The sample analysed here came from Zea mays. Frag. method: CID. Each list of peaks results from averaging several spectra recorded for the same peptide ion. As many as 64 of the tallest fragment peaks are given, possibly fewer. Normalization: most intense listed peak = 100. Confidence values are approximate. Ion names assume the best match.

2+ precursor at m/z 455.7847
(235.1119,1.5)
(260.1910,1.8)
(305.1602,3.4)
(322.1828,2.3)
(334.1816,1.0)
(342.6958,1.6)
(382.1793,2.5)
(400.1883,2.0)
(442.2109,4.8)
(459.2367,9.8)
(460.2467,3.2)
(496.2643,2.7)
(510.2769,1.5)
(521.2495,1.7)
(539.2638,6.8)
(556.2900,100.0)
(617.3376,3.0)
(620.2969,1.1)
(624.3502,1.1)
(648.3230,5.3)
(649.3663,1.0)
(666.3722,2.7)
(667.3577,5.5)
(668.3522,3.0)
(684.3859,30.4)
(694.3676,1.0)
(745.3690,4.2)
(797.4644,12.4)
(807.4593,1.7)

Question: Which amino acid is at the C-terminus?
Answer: Arginine, symbol R.

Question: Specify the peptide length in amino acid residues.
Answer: It contains 7 residues.

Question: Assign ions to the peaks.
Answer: 322.18 = y_2+ | 459.24 = y_3+ | 556.29 = y_4+ | 684.39 = y_5+ | 342.70 = y_5++ | 797.46 = y_6+ | 305.16 = y_2-NH3+ | 442.21 = y_3-NH3+ | 539.26 = y_4-NH3+ | 667.36 = y_5-NH3+ | 334.18 = y_5-NH3++ | 235.11 = int. PH | 382.18 = int. PHF | 510.28 = int. KPHF | 460.25 = y_3+ M+1 | 668.35 = y_5-NH3+ M+1

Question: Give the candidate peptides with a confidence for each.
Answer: {"LLKPHFR": 0.99}

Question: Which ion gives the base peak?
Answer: m/z 556.2900 is assigned as y_4+, that is, the last 4 residues (PHFR), charge 1+.